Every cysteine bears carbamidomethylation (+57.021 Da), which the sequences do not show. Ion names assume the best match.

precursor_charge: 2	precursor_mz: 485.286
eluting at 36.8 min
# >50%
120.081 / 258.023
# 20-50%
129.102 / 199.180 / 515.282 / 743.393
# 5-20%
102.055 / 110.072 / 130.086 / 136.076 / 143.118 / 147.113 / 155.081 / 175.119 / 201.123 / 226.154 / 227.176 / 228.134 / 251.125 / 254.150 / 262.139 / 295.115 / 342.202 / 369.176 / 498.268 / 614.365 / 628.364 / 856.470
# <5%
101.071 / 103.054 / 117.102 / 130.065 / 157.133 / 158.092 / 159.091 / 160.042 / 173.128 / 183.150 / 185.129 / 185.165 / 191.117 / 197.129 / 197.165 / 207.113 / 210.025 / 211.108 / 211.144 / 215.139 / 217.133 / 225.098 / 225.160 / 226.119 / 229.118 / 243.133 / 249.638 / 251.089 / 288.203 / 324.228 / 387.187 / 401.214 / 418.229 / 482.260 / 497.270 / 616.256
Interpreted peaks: 147.11 is y1 +K, 262.14 is y2 +D, 418.23 is y4 +GV, 515.28 is y5 +P, 628.36 is y6 +L, 743.39 is y7 +D, 856.47 is y8 +I, 227.18 is b2 +LI, 342.20 is b3 +D, 129.10 is y1-H2O, 130.09 is y1-NH3, 497.27 is y5-H2O, 199.18 is a2, 254.15 is int PGV, 369.18 is int PGVD
Assignment: LIDLPGVDK (high, 99%)
Mods: none; Elemental formula: C44H76N10O14; Monoisotopic mass: 968.5542 Da; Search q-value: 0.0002; Residues whose order the peaks leave open: G6-V7

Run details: Sample origin: Nicotiana benthamiana. Recorded for this sample: material: leaf GFP affinity capture eluate; extract: GFP-Trap pull-down, in-gel trypsin digest. The protein sample was treated with trypsin for digestion. Data were collected on Q Exactive.